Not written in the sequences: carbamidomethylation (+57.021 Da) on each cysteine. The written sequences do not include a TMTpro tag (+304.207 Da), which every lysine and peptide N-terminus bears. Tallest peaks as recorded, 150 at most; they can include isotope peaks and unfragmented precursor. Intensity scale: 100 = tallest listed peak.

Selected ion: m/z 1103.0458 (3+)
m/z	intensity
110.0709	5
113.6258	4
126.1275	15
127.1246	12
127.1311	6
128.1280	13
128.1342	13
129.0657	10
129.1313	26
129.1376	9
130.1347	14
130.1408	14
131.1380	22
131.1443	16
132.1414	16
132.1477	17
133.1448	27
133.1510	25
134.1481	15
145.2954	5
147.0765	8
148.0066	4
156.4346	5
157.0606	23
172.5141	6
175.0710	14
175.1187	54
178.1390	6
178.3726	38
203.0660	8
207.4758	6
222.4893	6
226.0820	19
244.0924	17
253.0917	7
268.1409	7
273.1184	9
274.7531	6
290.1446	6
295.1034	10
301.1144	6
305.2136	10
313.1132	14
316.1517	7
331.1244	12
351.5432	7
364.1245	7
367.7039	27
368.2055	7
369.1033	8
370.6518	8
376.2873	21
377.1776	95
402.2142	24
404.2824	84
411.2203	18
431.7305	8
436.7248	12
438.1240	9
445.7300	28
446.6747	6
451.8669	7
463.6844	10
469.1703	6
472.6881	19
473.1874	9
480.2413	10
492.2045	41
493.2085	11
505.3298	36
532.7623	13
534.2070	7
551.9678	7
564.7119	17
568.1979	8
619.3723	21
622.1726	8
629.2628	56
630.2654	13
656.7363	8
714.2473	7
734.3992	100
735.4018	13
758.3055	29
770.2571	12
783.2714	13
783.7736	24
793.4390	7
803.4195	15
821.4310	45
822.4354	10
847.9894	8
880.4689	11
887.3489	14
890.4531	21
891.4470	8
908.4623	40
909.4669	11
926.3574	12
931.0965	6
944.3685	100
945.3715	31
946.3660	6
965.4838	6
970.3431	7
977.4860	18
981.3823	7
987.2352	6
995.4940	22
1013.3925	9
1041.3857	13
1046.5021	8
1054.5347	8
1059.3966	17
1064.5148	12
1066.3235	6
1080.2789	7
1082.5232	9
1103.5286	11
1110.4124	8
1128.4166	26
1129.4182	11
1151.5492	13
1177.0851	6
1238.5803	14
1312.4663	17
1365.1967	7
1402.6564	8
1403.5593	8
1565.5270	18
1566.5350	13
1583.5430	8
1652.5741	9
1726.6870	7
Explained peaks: 175.1187 -> y1 +R, 290.1446 -> y2 +D, 377.1776 -> y3 +S, 492.2045 -> y4 +D, 629.2628 -> y5 +H, 758.3055 -> y6 +E, 887.3489 -> y7 +E, 944.3685 -> y8 +G, 472.6881 -> y8(2+), 1059.3966 -> y9 +D, 404.2824 -> b1 +V, 505.3298 -> b2 +T, 619.3723 -> b3 +N, 734.3992 -> b4 +D, 821.4310 -> b5 +S, 908.4623 -> b6 +S, 995.4940 -> b7 +S, 1082.5232 -> b8 +S, 273.1184 -> y2-NH3, 370.6518 -> y6-H2O(2+), 926.3574 -> y8-H2O, 463.6844 -> y8-H2O(2+), 1041.3857 -> y9-H2O, 1128.4166 -> y10-H3PO4, 564.7119 -> y10-H3PO4(2+), 803.4195 -> b5-H2O, 890.4531 -> b6-H2O, 977.4860 -> b7-H2O, 1064.5148 -> b8-H2O, 1151.5492 -> b9-H2O, 1238.5803 -> b10-H3PO4, 376.2873 -> a1, 793.4390 -> a5, 880.4689 -> a6, 1054.5347 -> a8, 147.0765 -> internal SS-CO, 157.0606 -> internal SS-H2O, 175.0710 -> internal SS, 203.0660 -> internal DS, 253.0917 -> internal HD, 313.1132 -> internal TND-H2O, 331.1244 -> internal TND, 469.1703 -> internal EHDS, 110.0709 -> imm(H), 305.2136 -> whole tag, 126.1275 -> reporter ion, 127.1246 -> reporter ion, 127.1311 -> reporter ion, 128.1280 -> reporter ion, 128.1342 -> reporter ion, 129.1313 -> reporter ion, 129.1376 -> reporter ion, 130.1347 -> reporter ion, 130.1408 -> reporter ion, 131.1380 -> reporter ion, 131.1443 -> reporter ion, 132.1414 -> reporter ion, 132.1477 -> reporter ion, 133.1448 -> reporter ion, 133.1510 -> reporter ion, 134.1481 -> reporter ion, 473.1874 -> y8(2+) iso1, 493.2085 -> y4 iso1, 630.2654 -> y5 iso1, 735.4018 -> b4 iso1, 822.4354 -> b5 iso1, 909.4669 -> b6 iso1, 945.3715 -> y8 iso1, 1129.4182 -> y10-H3PO4 iso1
Candidates, best first: {"VTNDSSSSSS[Phospho]SSSSDS[Phospho]DS[Phospho]DGEEHDSDR": 0.20, "VTNDSSSSSS[Phospho]SSSS[Phospho]DSDS[Phospho]DGEEHDSDR": 0.15, "VTNDSSSSS[Phospho]SSSSSDS[Phospho]DS[Phospho]DGEEHDSDR": 0.10, "VTNDSSSSSS[Phospho]SS[Phospho]SSDSDS[Phospho]DGEEHDSDR": 0.10}
The doubt is over which residue is modified.
Measured neutral mass: 3306.116 Da

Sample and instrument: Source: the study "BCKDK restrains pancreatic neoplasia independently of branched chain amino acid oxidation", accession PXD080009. Species: Mus musculus. Sample details: material: pancreas tissue; extract: phosphopeptide enrichment (Fe-NTA). For digestion, trypsin was used. Tandem mass spectra were obtained on Orbitrap Fusion Lumos by means of HCD fragmentation.